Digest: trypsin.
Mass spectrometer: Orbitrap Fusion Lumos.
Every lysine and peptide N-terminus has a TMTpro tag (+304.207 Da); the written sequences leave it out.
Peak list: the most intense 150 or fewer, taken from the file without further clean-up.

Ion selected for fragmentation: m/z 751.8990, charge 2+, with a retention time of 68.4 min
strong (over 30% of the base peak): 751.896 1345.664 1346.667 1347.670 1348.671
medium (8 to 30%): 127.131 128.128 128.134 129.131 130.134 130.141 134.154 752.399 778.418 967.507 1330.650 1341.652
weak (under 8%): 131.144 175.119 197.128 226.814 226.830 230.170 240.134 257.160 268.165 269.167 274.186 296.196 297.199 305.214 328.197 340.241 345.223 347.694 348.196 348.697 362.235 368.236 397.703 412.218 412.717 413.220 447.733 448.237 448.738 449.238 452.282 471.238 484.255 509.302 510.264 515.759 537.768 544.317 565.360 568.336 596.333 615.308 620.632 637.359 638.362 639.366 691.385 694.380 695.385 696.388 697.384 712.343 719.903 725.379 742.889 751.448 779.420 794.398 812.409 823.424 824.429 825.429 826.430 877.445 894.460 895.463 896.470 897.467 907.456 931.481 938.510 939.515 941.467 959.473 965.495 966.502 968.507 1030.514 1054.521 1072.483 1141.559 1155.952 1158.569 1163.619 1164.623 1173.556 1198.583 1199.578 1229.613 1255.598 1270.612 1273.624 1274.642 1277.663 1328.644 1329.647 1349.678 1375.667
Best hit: GSFESFAQAVR [99%]
PTMs: only the fixed ones
Theoretical neutral mass: 1501.7850 Da
Precursor mass error: -1.0 ppm
Bonds covered: 10 of 10
Neutral mass: 1501.783 Da
Order not fixed by the main ion series: none
Assigned peaks: 751.896: p++, 128.128: reporter ion, 127.131: reporter ion, 130.134: reporter ion, 129.131: reporter ion, 128.134: reporter ion, 752.399: p++ M+1, 134.154: reporter ion, 130.141: reporter ion, 778.418: y7+, 175.119: y1+, 1030.514: b7+, 812.409: b5+, 725.379: b4+, 794.398: b5-H2O+, 131.144: reporter ion, 1158.569: b8+, 959.473: b6+, 1141.559: y10+, 742.889: p-H2O++, 305.214: tag ion, 544.317: y5+, 907.456: y8+, 1229.613: b9+, 1054.521: y9+, 596.333: b3+, 362.235: b1+, 691.385: y6+, 345.223: y3+, 941.467: b6-H2O+, 931.481: a6+, 568.336: a3+, 779.420: y7+ M+1, 257.160: y2-NH3+, 328.197: y3-NH3+, 274.186: y2+, 697.384: a4+